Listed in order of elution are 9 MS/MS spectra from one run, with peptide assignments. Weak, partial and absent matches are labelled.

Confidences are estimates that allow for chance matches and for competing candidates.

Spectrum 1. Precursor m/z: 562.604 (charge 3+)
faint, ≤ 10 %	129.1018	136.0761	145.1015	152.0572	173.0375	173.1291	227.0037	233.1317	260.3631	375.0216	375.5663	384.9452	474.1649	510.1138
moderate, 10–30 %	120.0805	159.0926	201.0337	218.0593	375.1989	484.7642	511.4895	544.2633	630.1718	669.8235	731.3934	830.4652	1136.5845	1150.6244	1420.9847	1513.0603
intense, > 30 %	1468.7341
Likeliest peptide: none found

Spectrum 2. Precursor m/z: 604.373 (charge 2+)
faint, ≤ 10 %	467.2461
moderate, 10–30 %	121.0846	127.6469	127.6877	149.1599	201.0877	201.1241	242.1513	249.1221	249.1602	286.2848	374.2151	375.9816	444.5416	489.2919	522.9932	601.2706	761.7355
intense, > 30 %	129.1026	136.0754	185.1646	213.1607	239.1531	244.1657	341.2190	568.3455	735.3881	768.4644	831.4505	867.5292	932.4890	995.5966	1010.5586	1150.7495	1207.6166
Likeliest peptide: VLQVSIGPGLPK (highly likely)
PTMs: none
Interpreted peaks: 129.1026 -> y1-H2O | 185.1646 -> a2 | 213.1607 -> b2 | 244.1657 -> y2 | 341.2190 -> b3 | 489.2919 -> y10-H2O^2 | 568.3455 -> y6 | 768.4644 -> y8 | 867.5292 -> y9 | 995.5966 -> y10

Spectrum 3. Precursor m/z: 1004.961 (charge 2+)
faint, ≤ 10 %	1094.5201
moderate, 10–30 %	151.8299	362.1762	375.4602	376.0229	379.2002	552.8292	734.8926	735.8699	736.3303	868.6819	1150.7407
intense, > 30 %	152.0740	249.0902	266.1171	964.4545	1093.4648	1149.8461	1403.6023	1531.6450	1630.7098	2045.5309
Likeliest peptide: unassigned

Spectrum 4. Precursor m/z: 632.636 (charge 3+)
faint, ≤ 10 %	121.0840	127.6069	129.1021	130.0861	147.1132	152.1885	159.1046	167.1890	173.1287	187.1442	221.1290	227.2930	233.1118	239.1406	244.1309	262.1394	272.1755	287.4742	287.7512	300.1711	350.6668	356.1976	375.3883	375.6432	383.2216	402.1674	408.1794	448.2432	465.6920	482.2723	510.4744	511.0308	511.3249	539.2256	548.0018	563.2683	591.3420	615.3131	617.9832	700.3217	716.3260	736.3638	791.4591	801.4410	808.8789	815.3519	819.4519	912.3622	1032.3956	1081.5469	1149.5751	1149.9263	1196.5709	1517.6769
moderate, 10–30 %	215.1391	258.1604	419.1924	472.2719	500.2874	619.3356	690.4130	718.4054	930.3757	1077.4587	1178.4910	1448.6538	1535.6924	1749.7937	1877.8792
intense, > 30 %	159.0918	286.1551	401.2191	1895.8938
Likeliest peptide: no peptide assigned

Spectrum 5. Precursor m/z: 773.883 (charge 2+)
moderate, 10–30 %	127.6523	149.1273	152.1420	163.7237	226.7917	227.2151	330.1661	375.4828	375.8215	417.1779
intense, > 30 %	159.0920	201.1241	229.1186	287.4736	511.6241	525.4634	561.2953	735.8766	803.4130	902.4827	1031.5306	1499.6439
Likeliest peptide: EVTWEVLEGEVEK (almost certain)
PTMs: none
Interpreted peaks: 159.0920 -> Imm-W | 201.1241 -> a2 | 229.1186 -> b2 | 330.1661 -> b3 | 417.1779 -> int(TWE) | 561.2953 -> y5 | 803.4130 -> y7 | 902.4827 -> y8 | 1031.5306 -> y9

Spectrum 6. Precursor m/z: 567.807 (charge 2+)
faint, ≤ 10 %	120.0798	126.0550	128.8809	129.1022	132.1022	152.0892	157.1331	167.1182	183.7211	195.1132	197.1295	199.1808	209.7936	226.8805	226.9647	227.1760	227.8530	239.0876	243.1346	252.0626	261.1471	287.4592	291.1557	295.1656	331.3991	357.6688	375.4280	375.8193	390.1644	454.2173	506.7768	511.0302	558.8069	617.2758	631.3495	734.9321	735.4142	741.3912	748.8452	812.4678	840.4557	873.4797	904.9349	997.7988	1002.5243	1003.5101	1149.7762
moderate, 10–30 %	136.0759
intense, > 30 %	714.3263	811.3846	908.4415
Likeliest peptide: no confident match

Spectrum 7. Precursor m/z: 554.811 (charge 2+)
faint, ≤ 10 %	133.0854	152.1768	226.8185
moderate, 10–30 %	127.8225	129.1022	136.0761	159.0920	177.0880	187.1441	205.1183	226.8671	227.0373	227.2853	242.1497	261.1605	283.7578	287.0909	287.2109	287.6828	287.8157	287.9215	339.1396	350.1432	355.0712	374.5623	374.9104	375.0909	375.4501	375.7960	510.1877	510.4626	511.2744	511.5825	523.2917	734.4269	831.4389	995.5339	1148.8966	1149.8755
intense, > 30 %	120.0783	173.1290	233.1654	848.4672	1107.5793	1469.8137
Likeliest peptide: no confident match

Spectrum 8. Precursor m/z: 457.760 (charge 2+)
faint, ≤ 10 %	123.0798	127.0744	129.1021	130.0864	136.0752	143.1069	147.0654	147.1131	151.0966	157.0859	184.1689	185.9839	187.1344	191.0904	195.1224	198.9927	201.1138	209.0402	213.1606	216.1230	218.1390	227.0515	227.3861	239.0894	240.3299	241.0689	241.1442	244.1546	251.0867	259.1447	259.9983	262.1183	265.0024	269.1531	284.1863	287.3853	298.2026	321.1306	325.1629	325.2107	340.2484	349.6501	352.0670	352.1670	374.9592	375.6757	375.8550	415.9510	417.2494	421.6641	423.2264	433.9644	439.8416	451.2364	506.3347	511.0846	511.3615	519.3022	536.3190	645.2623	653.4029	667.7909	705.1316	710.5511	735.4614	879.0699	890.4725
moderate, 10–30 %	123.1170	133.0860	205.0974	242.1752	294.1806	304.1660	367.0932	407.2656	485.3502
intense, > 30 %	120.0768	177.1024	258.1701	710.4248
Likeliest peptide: GFGFVLFK (almost certain)
PTMs: none
Interpreted peaks: 129.1021 -> y1-H2O | 130.0864 -> y1-NH3 | 147.1131 -> y1 | 177.1024 -> a2 | 205.0974 -> b2 | 262.1183 -> b3 | 294.1806 -> y2 | 304.1660 -> int(GFV) | 352.1670 -> int(FGF) | 407.2656 -> y3 | 417.2494 -> int(GFVL) | 451.2364 -> int(FGFV) | 506.3347 -> y4 | 653.4029 -> y5 | 710.4248 -> y6

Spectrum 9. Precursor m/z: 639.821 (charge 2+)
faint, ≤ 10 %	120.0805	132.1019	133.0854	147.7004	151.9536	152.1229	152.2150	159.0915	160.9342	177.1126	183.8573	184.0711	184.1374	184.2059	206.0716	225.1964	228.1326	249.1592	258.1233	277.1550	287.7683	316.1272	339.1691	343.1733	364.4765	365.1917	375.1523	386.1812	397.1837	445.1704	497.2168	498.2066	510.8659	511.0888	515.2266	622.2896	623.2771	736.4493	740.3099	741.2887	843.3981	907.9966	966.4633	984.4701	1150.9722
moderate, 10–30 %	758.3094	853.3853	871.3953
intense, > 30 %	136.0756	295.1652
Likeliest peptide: QAWEEGGILYL (highly likely)
PTMs: none
Interpreted peaks: 132.1019 -> y1 | 136.0756 -> Imm-Y | 159.0915 -> Imm-W | 228.1326 -> int(GGI) | 258.1233 -> int(AW) | 277.1550 -> y2-H2O | 295.1652 -> y2 | 316.1272 -> int(WE) | 386.1812 -> b3 | 445.1704 -> int(WEE) | 497.2168 -> b4-H2O | 515.2266 -> b4 | 741.2887 -> b7-NH3 | 758.3094 -> b7 | 843.3981 -> a8 | 853.3853 -> b8-H2O | 871.3953 -> b8 | 966.4633 -> b9-H2O | 984.4701 -> b9

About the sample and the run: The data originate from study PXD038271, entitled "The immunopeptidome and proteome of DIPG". Sample species: Homo sapiens. Experimental condition: strain: SU-DIPG43; material: cultured cells; health: diffuse intrinsic pontine glioma; medium: tumor stem medium; extract: HLA-A2 peptide pull-down (BB7.2); method: Q Exactive Plus, nanoLC-MS/MS DDA. The workflow contained no protease digestion step.